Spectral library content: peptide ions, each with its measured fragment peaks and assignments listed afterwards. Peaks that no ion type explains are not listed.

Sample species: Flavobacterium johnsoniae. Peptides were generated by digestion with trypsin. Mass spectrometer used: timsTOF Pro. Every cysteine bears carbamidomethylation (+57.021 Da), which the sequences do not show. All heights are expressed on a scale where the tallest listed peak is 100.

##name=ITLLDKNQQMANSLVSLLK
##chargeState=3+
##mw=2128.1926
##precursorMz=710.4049
peak;mass/charge;rel. int. %;ion
1;310.212;7;b3-H2O
2;373.280;6;y3
3;460.313;5;y4
4;559.381;7;y5
5;593.323;5;b10^2
6;657.358;5;y12-H2O^2
7;704.395;5;precursor-H2O^3
8;798.466;5;b7
9;873.548;10;y8
10;944.580;13;y9
11;949.527;9;y17-NH3^2
12;1000.048;7;y18-NH3^2
13;1802.019;31;y16
14;1915.061;100;y17
15;2016.132;46;y18
$$$$
Assignment confidence: 98%